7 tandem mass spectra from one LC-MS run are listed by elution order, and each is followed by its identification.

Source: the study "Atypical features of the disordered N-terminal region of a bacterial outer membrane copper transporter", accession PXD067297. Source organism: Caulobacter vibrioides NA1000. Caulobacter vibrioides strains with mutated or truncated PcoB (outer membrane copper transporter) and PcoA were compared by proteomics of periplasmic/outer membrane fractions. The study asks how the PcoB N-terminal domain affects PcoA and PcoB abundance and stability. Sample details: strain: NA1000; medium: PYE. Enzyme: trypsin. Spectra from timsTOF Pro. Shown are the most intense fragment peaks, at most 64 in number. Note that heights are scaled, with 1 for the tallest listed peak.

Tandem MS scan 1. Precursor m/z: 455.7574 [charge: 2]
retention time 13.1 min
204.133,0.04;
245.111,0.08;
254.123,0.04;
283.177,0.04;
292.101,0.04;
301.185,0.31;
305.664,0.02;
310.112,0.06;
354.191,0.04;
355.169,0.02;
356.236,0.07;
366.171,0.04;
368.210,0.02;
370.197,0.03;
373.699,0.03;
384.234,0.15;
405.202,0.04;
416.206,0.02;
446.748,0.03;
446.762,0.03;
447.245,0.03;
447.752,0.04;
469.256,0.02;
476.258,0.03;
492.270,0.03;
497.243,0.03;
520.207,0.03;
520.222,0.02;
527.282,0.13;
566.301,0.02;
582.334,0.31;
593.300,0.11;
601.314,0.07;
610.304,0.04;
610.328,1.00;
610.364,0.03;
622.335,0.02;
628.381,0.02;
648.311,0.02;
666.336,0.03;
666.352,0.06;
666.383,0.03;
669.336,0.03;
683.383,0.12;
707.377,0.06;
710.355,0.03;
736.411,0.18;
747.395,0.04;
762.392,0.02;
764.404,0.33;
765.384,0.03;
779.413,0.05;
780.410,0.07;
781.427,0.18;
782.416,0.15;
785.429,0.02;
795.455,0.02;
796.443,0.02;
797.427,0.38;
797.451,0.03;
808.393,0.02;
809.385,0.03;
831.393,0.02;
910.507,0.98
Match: LNRPEPGK (confidence 99%)
Modifications: none | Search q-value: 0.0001
Fragment annotation:
204.133,0.04 "y2";
245.111,0.08 "?";
254.123,0.04 "?";
283.177,0.04 "y3-H2O";
292.101,0.04 "?";
301.185,0.31 "y3";
305.664,0.02 "b5 2+";
310.112,0.06 "?";
354.191,0.04 "b6 2+";
355.169,0.02 "?";
356.236,0.07 "a3";
366.171,0.04 "?";
368.210,0.02 "?";
370.197,0.03 "?";
373.699,0.03 "b7-H2O 2+";
384.234,0.15 "b3";
405.202,0.04 "?";
416.206,0.02 "?";
446.748,0.03 "p-H2O 2+";
446.762,0.03 "?";
447.245,0.03 "p-NH3 2+";
447.752,0.04 "?";
469.256,0.02 "?";
476.258,0.03 "?";
492.270,0.03 "?";
497.243,0.03 "internal NRPE";
520.207,0.03 "?";
520.222,0.02 "?";
527.282,0.13 "y5";
566.301,0.02 "?";
582.334,0.31 "a5";
593.300,0.11 "b5-NH3";
601.314,0.07 "?";
610.304,0.04 "?";
610.328,1.00 "b5";
610.364,0.03 "?";
622.335,0.02 "?";
628.381,0.02 "?";
648.311,0.02 "?";
666.336,0.03 "?";
666.352,0.06 "y6-NH3";
666.383,0.03 "?";
669.336,0.03 "?";
683.383,0.12 "y6";
707.377,0.06 "b6";
710.355,0.03 "?";
736.411,0.18 "a7";
747.395,0.04 "?";
762.392,0.02 "?";
764.404,0.33 "b7";
765.384,0.03 "?";
779.413,0.05 "y7-H2O";
780.410,0.07 "y7-NH3";
781.427,0.18 "?";
782.416,0.15 "?";
785.429,0.02 "?";
795.455,0.02 "?";
796.443,0.02 "?";
797.427,0.38 "y7";
797.451,0.03 "?";
808.393,0.02 "?";
809.385,0.03 "?";
831.393,0.02 "?";
910.507,0.98 "p"

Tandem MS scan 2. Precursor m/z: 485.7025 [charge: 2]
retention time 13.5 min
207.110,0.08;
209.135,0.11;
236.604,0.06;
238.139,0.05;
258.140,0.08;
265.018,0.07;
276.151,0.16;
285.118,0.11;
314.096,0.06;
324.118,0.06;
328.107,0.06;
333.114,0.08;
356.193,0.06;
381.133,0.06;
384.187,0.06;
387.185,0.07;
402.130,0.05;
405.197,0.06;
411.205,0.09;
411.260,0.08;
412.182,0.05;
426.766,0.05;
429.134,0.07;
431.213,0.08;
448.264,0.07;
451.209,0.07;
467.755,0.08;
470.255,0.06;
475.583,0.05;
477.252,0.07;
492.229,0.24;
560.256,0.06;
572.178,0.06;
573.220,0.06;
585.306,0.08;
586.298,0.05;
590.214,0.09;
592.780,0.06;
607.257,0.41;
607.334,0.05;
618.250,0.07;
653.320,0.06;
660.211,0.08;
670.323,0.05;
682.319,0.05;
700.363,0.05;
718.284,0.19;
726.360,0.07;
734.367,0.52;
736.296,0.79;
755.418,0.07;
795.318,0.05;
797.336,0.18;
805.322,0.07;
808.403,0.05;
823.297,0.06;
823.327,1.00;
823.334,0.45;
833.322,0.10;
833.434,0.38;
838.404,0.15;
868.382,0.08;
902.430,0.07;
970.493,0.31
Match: FSEDSEEK (confidence 99%)
Modifications: none | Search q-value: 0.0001
Fragment annotation:
207.110,0.08 "a2";
209.135,0.11 "?";
236.604,0.06 "?";
238.139,0.05 "?";
258.140,0.08 "?";
265.018,0.07 "?";
276.151,0.16 "y2";
285.118,0.11 "?";
314.096,0.06 "?";
324.118,0.06 "?";
328.107,0.06 "?";
333.114,0.08 "?";
356.193,0.06 "?";
381.133,0.06 "?";
384.187,0.06 "?";
387.185,0.07 "y3-H2O";
402.130,0.05 "?";
405.197,0.06 "y3";
411.205,0.09 "?";
411.260,0.08 "?";
412.182,0.05 "?";
426.766,0.05 "?";
429.134,0.07 "?";
431.213,0.08 "?";
448.264,0.07 "?";
451.209,0.07 "?";
467.755,0.08 "?";
470.255,0.06 "?";
475.583,0.05 "?";
477.252,0.07 "?";
492.229,0.24 "y4";
560.256,0.06 "?";
572.178,0.06 "?";
573.220,0.06 "?";
585.306,0.08 "?";
586.298,0.05 "?";
590.214,0.09 "?";
592.780,0.06 "?";
607.257,0.41 "y5";
607.334,0.05 "?";
618.250,0.07 "?";
653.320,0.06 "?";
660.211,0.08 "?";
670.323,0.05 "?";
682.319,0.05 "?";
700.363,0.05 "?";
718.284,0.19 "y6-H2O";
726.360,0.07 "?";
734.367,0.52 "?";
736.296,0.79 "y6";
755.418,0.07 "?";
795.318,0.05 "?";
797.336,0.18 "?";
805.322,0.07 "y7-H2O";
808.403,0.05 "?";
823.297,0.06 "?";
823.327,1.00 "?";
823.334,0.45 "y7";
833.322,0.10 "?";
833.434,0.38 "?";
838.404,0.15 "?";
868.382,0.08 "?";
902.430,0.07 "?";
970.493,0.31 "?"

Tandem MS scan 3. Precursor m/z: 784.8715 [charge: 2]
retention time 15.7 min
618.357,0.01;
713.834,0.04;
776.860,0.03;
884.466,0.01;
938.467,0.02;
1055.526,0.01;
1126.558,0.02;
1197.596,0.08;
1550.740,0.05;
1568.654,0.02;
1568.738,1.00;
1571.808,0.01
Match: AANDAANGHETLTGAR (confidence 90%)
Modifications: none | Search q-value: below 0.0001
Fragment annotation:
618.357,0.01 "y6";
713.834,0.04 "y14 2+";
776.860,0.03 "?";
884.466,0.01 "y8";
938.467,0.02 "?";
1055.526,0.01 "y10";
1126.558,0.02 "y11";
1197.596,0.08 "y12";
1550.740,0.05 "?";
1568.654,0.02 "?";
1568.738,1.00 "p";
1571.808,0.01 "?"

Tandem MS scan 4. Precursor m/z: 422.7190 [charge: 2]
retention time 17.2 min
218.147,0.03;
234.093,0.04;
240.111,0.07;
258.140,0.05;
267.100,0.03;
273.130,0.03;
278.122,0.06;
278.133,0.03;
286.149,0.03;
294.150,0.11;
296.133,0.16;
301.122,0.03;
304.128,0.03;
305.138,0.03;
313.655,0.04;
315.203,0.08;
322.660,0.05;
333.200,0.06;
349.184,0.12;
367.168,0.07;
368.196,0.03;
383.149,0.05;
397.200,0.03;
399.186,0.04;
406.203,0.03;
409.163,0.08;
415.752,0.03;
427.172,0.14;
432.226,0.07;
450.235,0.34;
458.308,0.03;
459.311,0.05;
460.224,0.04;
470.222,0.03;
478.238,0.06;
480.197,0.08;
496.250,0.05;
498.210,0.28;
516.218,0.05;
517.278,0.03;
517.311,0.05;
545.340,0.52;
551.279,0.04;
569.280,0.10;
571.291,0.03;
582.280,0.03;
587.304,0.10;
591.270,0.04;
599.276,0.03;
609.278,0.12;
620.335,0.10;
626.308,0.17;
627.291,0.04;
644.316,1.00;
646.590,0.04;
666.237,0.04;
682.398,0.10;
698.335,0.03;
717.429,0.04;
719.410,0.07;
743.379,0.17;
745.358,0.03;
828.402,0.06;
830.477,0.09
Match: TVGHTMAK (confidence 99%)
Modifications: none | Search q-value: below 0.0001
Fragment annotation:
218.147,0.03 "y2";
234.093,0.04 "?";
240.111,0.07 "?";
258.140,0.05 "b3";
267.100,0.03 "?";
273.130,0.03 "?";
278.122,0.06 "internal GHT-H2O";
278.133,0.03 "?";
286.149,0.03 "?";
294.150,0.11 "y5 2+";
296.133,0.16 "internal GHT";
301.122,0.03 "?";
304.128,0.03 "internal TMA";
305.138,0.03 "b6-H2O 2+";
313.655,0.04 "y6-H2O 2+";
315.203,0.08 "?";
322.660,0.05 "y6 2+";
333.200,0.06 "?";
349.184,0.12 "y3";
367.168,0.07 "?";
368.196,0.03 "?";
383.149,0.05 "?";
397.200,0.03 "?";
399.186,0.04 "?";
406.203,0.03 "?";
409.163,0.08 "?";
415.752,0.03 "?";
427.172,0.14 "internal GHTM";
432.226,0.07 "y4-H2O";
450.235,0.34 "y4";
458.308,0.03 "?";
459.311,0.05 "?";
460.224,0.04 "?";
470.222,0.03 "?";
478.238,0.06 "b5-H2O";
480.197,0.08 "?";
496.250,0.05 "b5";
498.210,0.28 "?";
516.218,0.05 "?";
517.278,0.03 "?";
517.311,0.05 "?";
545.340,0.52 "?";
551.279,0.04 "?";
569.280,0.10 "y5-H2O";
571.291,0.03 "?";
582.280,0.03 "?";
587.304,0.10 "y5";
591.270,0.04 "?";
599.276,0.03 "?";
609.278,0.12 "b6-H2O";
620.335,0.10 "?";
626.308,0.17 "y6-H2O";
627.291,0.04 "b6";
644.316,1.00 "y6";
646.590,0.04 "?";
666.237,0.04 "?";
682.398,0.10 "?";
698.335,0.03 "b7";
717.429,0.04 "?";
719.410,0.07 "?";
743.379,0.17 "y7";
745.358,0.03 "?";
828.402,0.06 "?";
830.477,0.09 "?"

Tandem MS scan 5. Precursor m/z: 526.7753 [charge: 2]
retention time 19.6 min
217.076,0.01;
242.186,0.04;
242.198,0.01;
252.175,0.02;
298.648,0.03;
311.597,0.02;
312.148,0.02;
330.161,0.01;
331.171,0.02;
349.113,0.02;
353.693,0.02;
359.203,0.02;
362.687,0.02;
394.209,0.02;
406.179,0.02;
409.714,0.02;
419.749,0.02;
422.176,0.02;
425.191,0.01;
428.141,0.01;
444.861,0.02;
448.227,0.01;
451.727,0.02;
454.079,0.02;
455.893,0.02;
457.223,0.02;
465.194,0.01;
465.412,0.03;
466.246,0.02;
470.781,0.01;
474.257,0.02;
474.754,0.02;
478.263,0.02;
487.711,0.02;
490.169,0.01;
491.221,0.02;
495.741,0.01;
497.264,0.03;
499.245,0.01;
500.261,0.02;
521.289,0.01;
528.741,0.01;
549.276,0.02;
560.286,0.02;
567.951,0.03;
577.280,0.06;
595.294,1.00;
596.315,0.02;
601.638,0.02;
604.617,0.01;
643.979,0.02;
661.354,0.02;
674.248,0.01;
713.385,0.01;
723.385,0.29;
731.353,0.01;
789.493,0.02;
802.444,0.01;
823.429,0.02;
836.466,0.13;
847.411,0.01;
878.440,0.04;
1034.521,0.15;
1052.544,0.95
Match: SEIKPGEHR (confidence 95%)
Modifications: none | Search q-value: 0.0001
Fragment annotation:
217.076,0.01 "?";
242.186,0.04 "internal IK";
242.198,0.01 "?";
252.175,0.02 "?";
298.648,0.03 "?";
311.597,0.02 "?";
312.148,0.02 "b3-H2O";
330.161,0.01 "b3";
331.171,0.02 "?";
349.113,0.02 "?";
353.693,0.02 "?";
359.203,0.02 "?";
362.687,0.02 "?";
394.209,0.02 "?";
406.179,0.02 "?";
409.714,0.02 "?";
419.749,0.02 "?";
422.176,0.02 "?";
425.191,0.01 "?";
428.141,0.01 "?";
444.861,0.02 "?";
448.227,0.01 "?";
451.727,0.02 "?";
454.079,0.02 "?";
455.893,0.02 "?";
457.223,0.02 "?";
465.194,0.01 "?";
465.412,0.03 "?";
466.246,0.02 "?";
470.781,0.01 "?";
474.257,0.02 "y8-H2O 2+";
474.754,0.02 "y8-NH3 2+";
478.263,0.02 "?";
487.711,0.02 "?";
490.169,0.01 "?";
491.221,0.02 "?";
495.741,0.01 "?";
497.264,0.03 "?";
499.245,0.01 "?";
500.261,0.02 "?";
521.289,0.01 "?";
528.741,0.01 "?";
549.276,0.02 "?";
560.286,0.02 "?";
567.951,0.03 "?";
577.280,0.06 "y5-H2O";
595.294,1.00 "y5";
596.315,0.02 "?";
601.638,0.02 "?";
604.617,0.01 "?";
643.979,0.02 "?";
661.354,0.02 "?";
674.248,0.01 "?";
713.385,0.01 "?";
723.385,0.29 "y6";
731.353,0.01 "?";
789.493,0.02 "?";
802.444,0.01 "?";
823.429,0.02 "?";
836.466,0.13 "y7";
847.411,0.01 "?";
878.440,0.04 "b8";
1034.521,0.15 "?";
1052.544,0.95 "p"

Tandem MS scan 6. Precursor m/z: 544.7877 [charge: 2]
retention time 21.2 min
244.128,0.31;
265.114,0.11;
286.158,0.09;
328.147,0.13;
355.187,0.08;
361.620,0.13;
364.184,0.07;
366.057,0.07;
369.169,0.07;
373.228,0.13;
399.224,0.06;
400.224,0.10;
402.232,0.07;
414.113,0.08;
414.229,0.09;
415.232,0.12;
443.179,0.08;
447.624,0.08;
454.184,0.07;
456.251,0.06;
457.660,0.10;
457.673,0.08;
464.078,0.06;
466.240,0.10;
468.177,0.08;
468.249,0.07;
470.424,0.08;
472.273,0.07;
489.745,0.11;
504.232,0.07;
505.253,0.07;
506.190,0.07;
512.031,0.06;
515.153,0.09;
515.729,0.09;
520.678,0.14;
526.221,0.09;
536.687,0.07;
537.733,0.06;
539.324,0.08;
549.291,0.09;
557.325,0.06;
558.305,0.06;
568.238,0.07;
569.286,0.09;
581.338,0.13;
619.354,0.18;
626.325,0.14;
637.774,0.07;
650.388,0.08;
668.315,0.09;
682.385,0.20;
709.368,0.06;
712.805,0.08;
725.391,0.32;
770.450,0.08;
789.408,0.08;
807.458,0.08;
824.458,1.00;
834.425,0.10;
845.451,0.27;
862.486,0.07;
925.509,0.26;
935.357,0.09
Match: YTVVRPEPQ (confidence 99%)
Modifications: none | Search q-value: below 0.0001
Fragment annotation:
244.128,0.31 "y2";
265.114,0.11 "b2";
286.158,0.09 "?";
328.147,0.13 "?";
355.187,0.08 "?";
361.620,0.13 "?";
364.184,0.07 "b3";
366.057,0.07 "?";
369.169,0.07 "?";
373.228,0.13 "?";
399.224,0.06 "?";
400.224,0.10 "?";
402.232,0.07 "?";
414.113,0.08 "?";
414.229,0.09 "b7-H2O 2+";
415.232,0.12 "?";
443.179,0.08 "?";
447.624,0.08 "?";
454.184,0.07 "?";
456.251,0.06 "?";
457.660,0.10 "?";
457.673,0.08 "?";
464.078,0.06 "?";
466.240,0.10 "?";
468.177,0.08 "?";
468.249,0.07 "?";
470.424,0.08 "?";
472.273,0.07 "?";
489.745,0.11 "?";
504.232,0.07 "?";
505.253,0.07 "?";
506.190,0.07 "?";
512.031,0.06 "?";
515.153,0.09 "?";
515.729,0.09 "?";
520.678,0.14 "?";
526.221,0.09 "?";
536.687,0.07 "?";
537.733,0.06 "?";
539.324,0.08 "?";
549.291,0.09 "?";
557.325,0.06 "?";
558.305,0.06 "?";
568.238,0.07 "?";
569.286,0.09 "?";
581.338,0.13 "?";
619.354,0.18 "b5";
626.325,0.14 "y5";
637.774,0.07 "?";
650.388,0.08 "?";
668.315,0.09 "?";
682.385,0.20 "?";
709.368,0.06 "?";
712.805,0.08 "?";
725.391,0.32 "y6";
770.450,0.08 "?";
789.408,0.08 "?";
807.458,0.08 "?";
824.458,1.00 "y7";
834.425,0.10 "?";
845.451,0.27 "b7";
862.486,0.07 "?";
925.509,0.26 "y8";
935.357,0.09 "?"

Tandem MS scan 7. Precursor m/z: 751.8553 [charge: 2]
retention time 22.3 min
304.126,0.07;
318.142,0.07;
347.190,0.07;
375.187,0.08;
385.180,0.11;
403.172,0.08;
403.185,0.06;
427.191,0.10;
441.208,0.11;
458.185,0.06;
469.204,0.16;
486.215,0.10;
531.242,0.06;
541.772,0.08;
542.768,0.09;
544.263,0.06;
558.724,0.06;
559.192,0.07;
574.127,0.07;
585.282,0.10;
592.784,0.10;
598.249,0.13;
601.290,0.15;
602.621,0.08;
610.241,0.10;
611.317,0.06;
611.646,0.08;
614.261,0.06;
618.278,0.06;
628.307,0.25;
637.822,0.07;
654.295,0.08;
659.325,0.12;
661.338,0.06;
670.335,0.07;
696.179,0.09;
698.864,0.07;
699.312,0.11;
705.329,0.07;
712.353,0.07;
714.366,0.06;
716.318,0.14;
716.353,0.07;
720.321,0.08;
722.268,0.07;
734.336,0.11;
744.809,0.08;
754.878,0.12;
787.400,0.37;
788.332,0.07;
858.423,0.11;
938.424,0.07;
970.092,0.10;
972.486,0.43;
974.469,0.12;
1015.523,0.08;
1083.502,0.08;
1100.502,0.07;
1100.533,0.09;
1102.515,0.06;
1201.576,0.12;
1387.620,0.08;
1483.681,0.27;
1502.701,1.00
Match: TEATQNAAGTTFYK (confidence 90%)
Modifications: none | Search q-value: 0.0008
Fragment annotation:
304.126,0.07 "?";
318.142,0.07 "?";
347.190,0.07 "?";
375.187,0.08 "a4";
385.180,0.11 "internal QNAA";
403.172,0.08 "?";
403.185,0.06 "b4";
427.191,0.10 "?";
441.208,0.11 "?";
458.185,0.06 "?";
469.204,0.16 "?";
486.215,0.10 "?";
531.242,0.06 "b5";
541.772,0.08 "y10-H2O 2+";
542.768,0.09 "?";
544.263,0.06 "?";
558.724,0.06 "?";
559.192,0.07 "?";
574.127,0.07 "?";
585.282,0.10 "?";
592.784,0.10 "y11-NH3 2+";
598.249,0.13 "?";
601.290,0.15 "y11 2+";
602.621,0.08 "?";
610.241,0.10 "?";
611.317,0.06 "?";
611.646,0.08 "?";
614.261,0.06 "?";
618.278,0.06 "?";
628.307,0.25 "y12-NH3 2+";
637.822,0.07 "?";
654.295,0.08 "?";
659.325,0.12 "?";
661.338,0.06 "?";
670.335,0.07 "?";
696.179,0.09 "?";
698.864,0.07 "?";
699.312,0.11 "?";
705.329,0.07 "?";
712.353,0.07 "?";
714.366,0.06 "?";
716.318,0.14 "b7";
716.353,0.07 "y6";
720.321,0.08 "?";
722.268,0.07 "?";
734.336,0.11 "?";
744.809,0.08 "?";
754.878,0.12 "?";
787.400,0.37 "y7";
788.332,0.07 "?";
858.423,0.11 "y8";
938.424,0.07 "?";
970.092,0.10 "?";
972.486,0.43 "y9";
974.469,0.12 "?";
1015.523,0.08 "?";
1083.502,0.08 "y10-NH3";
1100.502,0.07 "?";
1100.533,0.09 "y10";
1102.515,0.06 "?";
1201.576,0.12 "y11";
1387.620,0.08 "?";
1483.681,0.27 "?";
1502.701,1.00 "p"